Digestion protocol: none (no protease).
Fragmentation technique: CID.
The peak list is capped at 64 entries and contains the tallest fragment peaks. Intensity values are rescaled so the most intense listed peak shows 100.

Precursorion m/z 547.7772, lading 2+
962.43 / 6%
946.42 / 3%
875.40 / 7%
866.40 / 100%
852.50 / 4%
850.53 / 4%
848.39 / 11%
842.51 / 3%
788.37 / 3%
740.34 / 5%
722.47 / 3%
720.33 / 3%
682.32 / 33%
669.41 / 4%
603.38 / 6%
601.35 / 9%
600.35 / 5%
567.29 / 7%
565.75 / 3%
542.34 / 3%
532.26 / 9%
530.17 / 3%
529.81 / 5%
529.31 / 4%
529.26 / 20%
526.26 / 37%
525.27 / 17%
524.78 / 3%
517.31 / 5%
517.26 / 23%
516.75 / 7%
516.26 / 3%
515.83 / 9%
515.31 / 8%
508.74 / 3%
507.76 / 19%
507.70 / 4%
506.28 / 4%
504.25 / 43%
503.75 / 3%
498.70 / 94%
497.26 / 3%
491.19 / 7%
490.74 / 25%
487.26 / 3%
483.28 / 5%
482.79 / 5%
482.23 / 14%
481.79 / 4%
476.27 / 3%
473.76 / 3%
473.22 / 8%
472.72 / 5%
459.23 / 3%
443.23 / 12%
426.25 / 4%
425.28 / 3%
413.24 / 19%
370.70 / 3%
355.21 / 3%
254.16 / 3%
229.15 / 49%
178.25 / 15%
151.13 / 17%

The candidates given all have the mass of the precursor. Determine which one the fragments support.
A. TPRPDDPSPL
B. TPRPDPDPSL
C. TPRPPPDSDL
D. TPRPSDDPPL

Chosen: A (TPRPDDPSPL). Counting the matched b and y ions gives 9 for A, 5 for B, 4 for C and 6 for D.

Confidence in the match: very high
Fragment annotation:
b8: 866.40
y2: 229.15
b6: 682.32
y4: 413.24
b9++: 482.23
b8-H2O: 848.39
b9-H2O++: 473.22
b5: 567.29
y7: 740.34
y9++: 497.26
b9-NH3: 946.42
b3: 355.21